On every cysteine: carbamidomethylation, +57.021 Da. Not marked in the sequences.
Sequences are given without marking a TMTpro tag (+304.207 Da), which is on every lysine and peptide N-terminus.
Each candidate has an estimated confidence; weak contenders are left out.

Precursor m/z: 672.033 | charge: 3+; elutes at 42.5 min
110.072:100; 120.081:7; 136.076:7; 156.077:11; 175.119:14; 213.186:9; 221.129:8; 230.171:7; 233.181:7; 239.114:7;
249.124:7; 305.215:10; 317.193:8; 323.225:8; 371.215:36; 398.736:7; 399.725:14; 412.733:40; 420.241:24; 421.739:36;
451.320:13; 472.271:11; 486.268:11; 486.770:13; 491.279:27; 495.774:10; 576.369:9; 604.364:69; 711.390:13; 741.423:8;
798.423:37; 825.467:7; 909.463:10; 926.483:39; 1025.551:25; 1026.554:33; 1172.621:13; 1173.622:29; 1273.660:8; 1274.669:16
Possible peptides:
1. N(+0.98)AIHTFVQSGSHLAAR (0.99)
PTMs: deamidation on N1
Share of listed intensity explained: 75%
Backbone bonds with an ion: 11 of 15
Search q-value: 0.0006
Source protein: Catalase (CAT, P04040)
Measured neutral mass: 2013.077 Da
Fragment annotation: {"175.12": "y1+", "317.19": "y3+", "711.39": "y7+", "798.42": "y8+", "926.48": "y9+", "1025.55": "y10+", "1172.62": "y11+", "1273.66": "y12+", "420.24": "b1+", "491.28": "b2+", "604.36": "b3+", "741.42": "b4+", "371.22": "b4++", "421.74": "b5++", "909.46": "y9-NH3+", "412.73": "b5-H2O++", "486.27": "b6-H2O++", "576.37": "a3+", "221.13": "int(TF-CO)", "239.11": "int(HT)", "249.12": "int(TF)", "110.07": "Imm-H", "120.08": "Imm-F", "305.22": "tag ion", "486.77": "b6-H2O++ isotope"}

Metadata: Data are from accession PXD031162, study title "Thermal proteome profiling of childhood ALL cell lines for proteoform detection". Material from Homo sapiens was analysed. The sample: material: cells; health: childhood B cell precursor acute lymphoblastic leukemia; extract: soluble protein after heat treatment; fraction: 55. The proteins underwent trypsin digestion. Instrument = Q Exactive HF; fragmentation = HCD.